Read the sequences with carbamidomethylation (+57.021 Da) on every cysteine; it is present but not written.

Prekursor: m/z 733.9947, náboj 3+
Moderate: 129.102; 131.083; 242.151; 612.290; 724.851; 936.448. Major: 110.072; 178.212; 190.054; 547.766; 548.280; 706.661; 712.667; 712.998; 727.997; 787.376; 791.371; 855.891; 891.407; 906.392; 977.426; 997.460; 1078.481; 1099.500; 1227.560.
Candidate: (ac)-M(ox)QTAHTGLSHTADGADGQTSR [highly likely, 90%]
Modifications: acetylation on the N-terminus and oxidation on M1
Mass error: +0.5 ppm
Bond coverage: 9 of 20
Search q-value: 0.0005
Protein: EKC/KEOPS complex subunit Lage3 (Lage3, Q9CR70)
Species: Mus musculus
Stretches of unproven order: Q2-T3, T6-H10, G14-D16, G17-R21
Labelled peaks:
H immonium: 110.072
b1: 190.054
y5: 548.280
precursor-64^3: 712.667
precursor-18^3: 727.997
y16^2: 787.376
y8: 791.371
y17^2: 855.891
y18^2: 891.407
y9: 906.392
y10: 977.426
y20-17^2: 997.460
y11: 1078.481

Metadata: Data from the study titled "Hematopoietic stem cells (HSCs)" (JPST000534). Species sampled: Mus musculus. The sample: material: hematopoietic stem cells. Peptides were generated by digestion with trypsin. The instrument was Orbitrap Fusion Lumos.